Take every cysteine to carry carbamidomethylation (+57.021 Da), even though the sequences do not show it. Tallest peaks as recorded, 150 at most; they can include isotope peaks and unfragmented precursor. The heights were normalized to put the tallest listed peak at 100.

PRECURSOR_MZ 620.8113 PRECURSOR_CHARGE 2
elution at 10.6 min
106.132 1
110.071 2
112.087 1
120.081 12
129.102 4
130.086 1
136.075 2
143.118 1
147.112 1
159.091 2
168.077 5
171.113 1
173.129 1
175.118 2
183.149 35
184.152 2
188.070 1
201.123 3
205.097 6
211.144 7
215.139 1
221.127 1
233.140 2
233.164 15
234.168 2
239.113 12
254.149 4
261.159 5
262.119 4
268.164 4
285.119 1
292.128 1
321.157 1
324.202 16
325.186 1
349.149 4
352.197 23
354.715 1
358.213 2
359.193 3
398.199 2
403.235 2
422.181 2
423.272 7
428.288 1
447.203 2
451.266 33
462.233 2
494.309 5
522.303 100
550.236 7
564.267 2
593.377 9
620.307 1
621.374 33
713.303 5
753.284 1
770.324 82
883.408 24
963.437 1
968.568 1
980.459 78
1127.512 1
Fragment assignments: 175.118 is y1, 422.181 is y3, 550.236 is y4, 713.303 is y5, 770.324 is y6, 883.408 is y7, 980.459 is y8, 564.267 is y9 2+, 261.159 is b2, 358.213 is b3, 963.437 is y8-NH3, 233.164 is a2, 143.118 is int IG-CO, 171.113 is int IG, 183.149 is int PI-CO, 211.144 is int PI, 268.164 is int PIG, 292.128 is int YQ, 349.149 is int GYQ, 462.233 is int IGYQ, 112.087 is imm. R-NH3, 120.081 is imm. F, 136.075 is imm. Y, 184.152 is int PI-CO isotope, 234.168 is a2 isotope
Matches:
1. LFPIGYQCSR | very strong
Mods: only the fixed ones; Monoisotopic mass: 1239.6070 Da; Bond coverage: 8 of 9; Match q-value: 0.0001; Precursor neutral mass: 1239.608 Da

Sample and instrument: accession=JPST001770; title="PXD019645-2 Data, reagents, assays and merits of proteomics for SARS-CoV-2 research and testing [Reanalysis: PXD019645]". For digestion, trypsin was used. The instrument was Orbitrap Fusion Lumos.